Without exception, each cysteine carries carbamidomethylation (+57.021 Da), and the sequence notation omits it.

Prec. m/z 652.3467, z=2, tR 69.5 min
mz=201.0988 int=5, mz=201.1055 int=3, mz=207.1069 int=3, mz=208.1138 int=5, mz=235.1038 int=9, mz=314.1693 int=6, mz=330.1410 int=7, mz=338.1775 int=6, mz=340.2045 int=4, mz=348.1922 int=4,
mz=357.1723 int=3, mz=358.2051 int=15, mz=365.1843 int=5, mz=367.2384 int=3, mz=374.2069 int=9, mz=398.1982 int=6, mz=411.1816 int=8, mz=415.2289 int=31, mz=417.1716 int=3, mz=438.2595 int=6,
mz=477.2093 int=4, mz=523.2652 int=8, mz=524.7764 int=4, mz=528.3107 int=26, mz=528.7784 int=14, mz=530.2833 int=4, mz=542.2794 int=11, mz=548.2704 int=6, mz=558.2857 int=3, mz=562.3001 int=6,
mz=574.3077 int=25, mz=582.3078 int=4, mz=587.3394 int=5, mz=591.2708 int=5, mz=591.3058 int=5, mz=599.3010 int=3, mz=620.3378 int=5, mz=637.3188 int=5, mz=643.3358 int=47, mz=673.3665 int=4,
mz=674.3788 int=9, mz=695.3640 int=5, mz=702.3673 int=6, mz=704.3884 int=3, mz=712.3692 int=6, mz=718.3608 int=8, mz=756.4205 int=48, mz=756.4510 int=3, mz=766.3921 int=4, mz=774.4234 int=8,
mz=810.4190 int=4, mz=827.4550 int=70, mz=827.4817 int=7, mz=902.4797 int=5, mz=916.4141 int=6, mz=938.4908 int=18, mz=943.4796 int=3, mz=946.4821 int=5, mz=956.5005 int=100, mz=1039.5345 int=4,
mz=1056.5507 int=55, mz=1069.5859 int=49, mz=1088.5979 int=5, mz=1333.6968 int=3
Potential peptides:
- SFIEALDIGPNK (confidence 0.99)
Calculated monoisotopic mass: 1302.6820 Da; Precursor error: -2.4 ppm; From protein: VWFA domain-containing protein (A0A8C9XHF1); Protein positions: 59-70; Observed mass: 1302.679 Da
Peak identities:
b2	235.10
IEA internal	314.17
b3	348.19
y3	358.21
y4-NH3	398.20
y4	415.23
y5	528.31
b5	548.27
y6	643.34
y7	756.42
y8-NH3	810.42
y8	827.46
y9-H2O	938.49
b9	946.48
y9	956.50
y10	1069.59

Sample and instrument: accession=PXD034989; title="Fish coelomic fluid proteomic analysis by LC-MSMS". Proteolytic enzyme: trypsin. The data come from timsTOF Pro.